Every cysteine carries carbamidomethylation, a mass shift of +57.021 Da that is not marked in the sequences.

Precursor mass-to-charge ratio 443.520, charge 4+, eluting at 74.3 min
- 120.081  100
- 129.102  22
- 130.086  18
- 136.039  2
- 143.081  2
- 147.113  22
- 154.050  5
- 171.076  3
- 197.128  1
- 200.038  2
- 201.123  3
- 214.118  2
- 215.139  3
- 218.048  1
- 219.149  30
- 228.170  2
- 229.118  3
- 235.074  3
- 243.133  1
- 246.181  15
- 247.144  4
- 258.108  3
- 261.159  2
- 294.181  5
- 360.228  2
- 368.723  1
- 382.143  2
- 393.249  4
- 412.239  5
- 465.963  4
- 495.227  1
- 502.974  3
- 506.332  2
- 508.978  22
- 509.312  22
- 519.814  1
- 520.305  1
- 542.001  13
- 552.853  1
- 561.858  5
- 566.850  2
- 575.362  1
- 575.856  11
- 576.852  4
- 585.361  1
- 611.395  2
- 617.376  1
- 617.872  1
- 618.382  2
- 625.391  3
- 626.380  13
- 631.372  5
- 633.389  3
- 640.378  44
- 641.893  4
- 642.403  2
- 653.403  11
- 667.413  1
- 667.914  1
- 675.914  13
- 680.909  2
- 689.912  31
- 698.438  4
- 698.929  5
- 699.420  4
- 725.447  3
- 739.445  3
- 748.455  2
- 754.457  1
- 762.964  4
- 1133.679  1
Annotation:
y1 147.113
y2 246.181
y10++ 585.361
y12++ 698.438
y12+++ 465.963
y13++ 762.964
y13+++ 508.978
y14+++ 542.001
b2 247.144
b12++ 698.929
y1-H2O 129.102
y1-NH3 130.086
y2-H2O 228.170
y7-H2O 754.457
y9-H2O++ 519.814
y9-NH3++ 520.305
y11-NH3++ 633.389
b12-H2O++ 689.912
a2 219.149
int AA 143.081
int VE-CO 201.123
int EL-CO 215.139
int VE 229.118
int EL 243.133
immonium F 120.081
y13+++ iso1 509.312
Leading candidate: FVELLLQRRAAVEVK (firm, 99%)
Elemental formula: C81H139N23O21
Theoretical neutral mass: 1770.0516 Da
Cleavages seen: 7 of 14
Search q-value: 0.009
Organism: Trichoplusia ni
Observed mass: 1770.051 Da
Residues the ladder does not order: L6-V12

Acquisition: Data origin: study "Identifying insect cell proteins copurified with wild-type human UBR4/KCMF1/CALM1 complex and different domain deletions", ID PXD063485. Derived from Trichoplusia ni. Sample conditions: strain: High Five cells; material: purified recombinant human UBR4/KCMF1/CALM1 complex with copurified insect proteins; extract: HisTrap affinity and size-exclusion purification. The proteins underwent trypsin digestion. Note that the data were acquired on Orbitrap Exploris 480 with HCD fragmentation.